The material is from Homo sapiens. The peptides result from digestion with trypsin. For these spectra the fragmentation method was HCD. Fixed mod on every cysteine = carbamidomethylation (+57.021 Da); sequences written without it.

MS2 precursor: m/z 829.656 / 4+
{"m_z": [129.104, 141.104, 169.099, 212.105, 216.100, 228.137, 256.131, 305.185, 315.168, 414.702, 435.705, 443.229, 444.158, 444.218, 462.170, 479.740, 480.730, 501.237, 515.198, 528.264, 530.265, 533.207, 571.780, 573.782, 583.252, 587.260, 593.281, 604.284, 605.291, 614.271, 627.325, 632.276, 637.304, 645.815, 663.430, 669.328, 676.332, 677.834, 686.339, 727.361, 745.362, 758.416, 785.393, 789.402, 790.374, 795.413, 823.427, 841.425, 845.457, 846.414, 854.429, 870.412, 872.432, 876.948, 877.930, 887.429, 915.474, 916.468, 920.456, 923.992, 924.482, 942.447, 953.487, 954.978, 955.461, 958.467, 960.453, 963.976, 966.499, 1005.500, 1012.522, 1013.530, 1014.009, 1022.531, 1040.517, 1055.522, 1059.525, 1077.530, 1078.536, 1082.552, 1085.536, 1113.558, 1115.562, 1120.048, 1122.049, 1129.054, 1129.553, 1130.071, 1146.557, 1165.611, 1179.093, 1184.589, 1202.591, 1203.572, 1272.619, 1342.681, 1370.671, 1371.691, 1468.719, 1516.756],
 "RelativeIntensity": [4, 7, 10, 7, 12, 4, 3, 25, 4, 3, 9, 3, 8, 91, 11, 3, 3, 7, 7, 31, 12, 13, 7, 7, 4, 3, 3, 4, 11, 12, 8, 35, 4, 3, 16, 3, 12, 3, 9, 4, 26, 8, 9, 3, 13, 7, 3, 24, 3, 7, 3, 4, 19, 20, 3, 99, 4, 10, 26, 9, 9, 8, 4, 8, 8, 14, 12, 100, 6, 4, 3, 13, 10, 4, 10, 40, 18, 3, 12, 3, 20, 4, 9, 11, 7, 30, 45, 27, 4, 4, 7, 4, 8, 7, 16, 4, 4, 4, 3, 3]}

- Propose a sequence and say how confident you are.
    MGGTDAVITNVSGSVSSAGRPASASPAPNANADGTK - 99%

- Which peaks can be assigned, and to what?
  305.185 -> y3, 605.291 -> y6, 676.332 -> y7, 790.374 -> y8, 887.429 -> y9, 444.218 -> y9(2+), 958.467 -> y10, 479.740 -> y10(2+), 1055.522 -> y11, 528.264 -> y11(2+), 571.780 -> y12(2+), 686.339 -> y15(2+), 1468.719 -> y16, 841.425 -> y18(2+), 876.948 -> y19(2+), 920.456 -> y20(2+), 963.976 -> y21(2+), 1085.536 -> y24(2+), 1129.054 -> y25(2+), 1342.681 -> y29(2+), 462.170 -> b5, 533.207 -> b6, 632.276 -> b7, 745.362 -> b8, 846.414 -> b9, 960.453 -> b10, 1059.525 -> b11, 1146.557 -> b12, 1203.572 -> b13, 129.104 -> y1-H2O, 435.705 -> y9-NH3(2+), 954.978 -> y21-H2O(2+), 955.461 -> y21-NH3(2+), 1120.048 -> y25-H2O(2+), 444.158 -> b5-H2O, 515.198 -> b6-H2O, 614.271 -> b7-H2O, 942.447 -> b10-H2O, 1078.536 -> b24-H2O(2+), 1122.049 -> b25-H2O(2+), 604.284 -> a7, 141.104 -> internal PA-CO, 169.099 -> internal PA, 212.105 -> internal PN, 216.100 -> internal TN, 256.131 -> internal PAS, 315.168 -> internal TNV, 583.252 -> internal PNANAD, 1129.553 -> y25(2+) isotope

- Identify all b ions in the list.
  b5, b6, b7, b8, b9, b10, b11, b12 and b13.